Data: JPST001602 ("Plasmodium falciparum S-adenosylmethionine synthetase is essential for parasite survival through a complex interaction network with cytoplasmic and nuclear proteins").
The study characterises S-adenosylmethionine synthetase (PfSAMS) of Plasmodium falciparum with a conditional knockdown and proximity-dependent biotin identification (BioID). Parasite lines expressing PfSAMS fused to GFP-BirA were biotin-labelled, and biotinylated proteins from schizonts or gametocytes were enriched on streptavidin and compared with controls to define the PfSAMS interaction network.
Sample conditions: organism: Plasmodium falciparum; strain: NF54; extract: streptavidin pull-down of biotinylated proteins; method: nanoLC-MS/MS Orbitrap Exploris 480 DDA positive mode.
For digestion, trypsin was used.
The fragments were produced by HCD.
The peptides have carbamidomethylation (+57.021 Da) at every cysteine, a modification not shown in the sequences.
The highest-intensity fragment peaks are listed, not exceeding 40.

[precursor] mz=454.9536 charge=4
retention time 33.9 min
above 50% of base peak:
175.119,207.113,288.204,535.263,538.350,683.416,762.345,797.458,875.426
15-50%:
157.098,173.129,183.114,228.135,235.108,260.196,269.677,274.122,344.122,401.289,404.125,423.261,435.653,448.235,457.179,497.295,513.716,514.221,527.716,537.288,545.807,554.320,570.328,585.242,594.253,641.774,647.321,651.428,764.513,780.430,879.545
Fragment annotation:
m/z 175.119: y1
m/z 448.235: y4
m/z 875.426: y8
m/z 535.263: b4
m/z 641.774: b10^2
Top candidate: VKFCSCCPGWSAMAR, probability 90%
PTMs: only the fixed ones; Formula: C76H117N23O21S4; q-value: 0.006; Neutral mass: 1815.785 Da; Residues the ladder does not order: V1-C4, S5-C7, P8-W10, A12-A14
Probable second peptide in the scan: GSLNNDIIHLLR, charge 3, m/z 455.59; its peaks: y2 288.204, y3 401.289, y4 538.350, y5 651.428, y6 764.513, y7 879.545